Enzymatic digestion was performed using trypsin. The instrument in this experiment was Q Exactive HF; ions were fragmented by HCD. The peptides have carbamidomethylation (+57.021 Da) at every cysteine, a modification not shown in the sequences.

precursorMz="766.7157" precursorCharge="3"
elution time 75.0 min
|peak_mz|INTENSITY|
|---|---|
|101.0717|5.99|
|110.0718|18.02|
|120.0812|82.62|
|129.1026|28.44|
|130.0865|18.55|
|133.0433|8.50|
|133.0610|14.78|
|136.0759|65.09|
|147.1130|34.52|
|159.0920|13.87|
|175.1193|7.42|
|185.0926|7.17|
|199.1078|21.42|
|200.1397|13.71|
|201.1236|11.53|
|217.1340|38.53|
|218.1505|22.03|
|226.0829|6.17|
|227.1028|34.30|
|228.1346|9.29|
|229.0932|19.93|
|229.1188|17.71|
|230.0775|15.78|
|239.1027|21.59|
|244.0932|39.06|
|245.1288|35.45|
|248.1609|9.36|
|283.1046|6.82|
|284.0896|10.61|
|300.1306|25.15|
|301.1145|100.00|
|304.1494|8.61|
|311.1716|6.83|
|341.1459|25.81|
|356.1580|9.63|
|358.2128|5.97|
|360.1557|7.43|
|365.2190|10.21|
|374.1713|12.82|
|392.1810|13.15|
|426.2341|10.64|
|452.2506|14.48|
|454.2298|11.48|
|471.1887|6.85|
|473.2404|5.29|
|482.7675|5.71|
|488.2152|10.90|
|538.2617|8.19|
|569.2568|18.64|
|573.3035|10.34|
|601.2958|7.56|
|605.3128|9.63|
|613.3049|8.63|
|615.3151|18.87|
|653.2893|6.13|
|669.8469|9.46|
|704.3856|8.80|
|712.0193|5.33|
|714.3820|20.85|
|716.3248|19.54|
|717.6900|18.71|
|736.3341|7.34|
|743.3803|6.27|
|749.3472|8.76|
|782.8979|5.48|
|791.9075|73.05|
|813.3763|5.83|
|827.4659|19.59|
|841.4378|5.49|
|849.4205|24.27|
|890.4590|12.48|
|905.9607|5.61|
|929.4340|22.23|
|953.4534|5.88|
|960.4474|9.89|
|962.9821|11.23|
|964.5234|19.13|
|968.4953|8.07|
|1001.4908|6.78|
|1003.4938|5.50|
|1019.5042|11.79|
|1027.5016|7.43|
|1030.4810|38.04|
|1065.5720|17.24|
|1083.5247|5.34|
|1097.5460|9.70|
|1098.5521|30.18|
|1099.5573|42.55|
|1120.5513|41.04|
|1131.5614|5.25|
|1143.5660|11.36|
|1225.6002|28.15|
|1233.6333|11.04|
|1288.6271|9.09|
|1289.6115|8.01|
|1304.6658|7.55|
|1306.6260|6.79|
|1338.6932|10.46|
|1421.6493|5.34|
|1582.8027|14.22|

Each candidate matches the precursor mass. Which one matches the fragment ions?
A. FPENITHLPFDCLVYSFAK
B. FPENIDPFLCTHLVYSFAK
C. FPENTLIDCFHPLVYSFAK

It's B: FPENIDPFLCTHLVYSFAK.

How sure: near certain
Ion assignments: imm(H) at 110.0718 | imm(F) at 120.0812 | y1-H2O at 129.1026 | y1-NH3 at 130.0865 | imm(C(cam)) at 133.0433 | imm(Y) at 136.0759 | y1 at 147.1130 | PE-CO internal at 199.1078 | y2-H2O at 200.1397 | y2-NH3 at 201.1236 | a2 at 217.1340 | y2 at 218.1505 | EN-H2O internal at 226.0829 | PE internal at 227.1028 | NI internal at 228.1346 | ID internal at 229.1188 | EN internal at 244.0932 | b2 at 245.1288 | PEN internal at 341.1459 | b3-H2O at 356.1580 | PFL internal at 358.2128 | DPF internal at 360.1557 | y3 at 365.2190 | b3 at 374.1713 | y4 at 452.2506 | PENI internal at 454.2298 | b4-NH3 at 471.1887 | IDPF internal at 473.2404 | y8++ at 482.7675 | b4 at 488.2152 | PENID internal at 569.2568 | a5 at 573.3035 | b5 at 601.2958 | y10++ at 613.3049 | y5 at 615.3151 | y11++ at 669.8469 | y6 at 714.3820 | b6 at 716.3248 | y18+++ at 717.6900 | b12++ at 736.3341 | y12++ at 743.3803 | y13-H2O++ at 782.8979 | y13++ at 791.9075 | b7 at 813.3763 | y7 at 827.4659 | y14++ at 849.4205 | y15++ at 905.9607 | b8 at 960.4474 | y16++ at 962.9821 | y8 at 964.5234 | y17++ at 1027.5016 | y9 at 1065.5720 | y10 at 1225.6002 | y11 at 1338.6932 | y13 at 1582.8027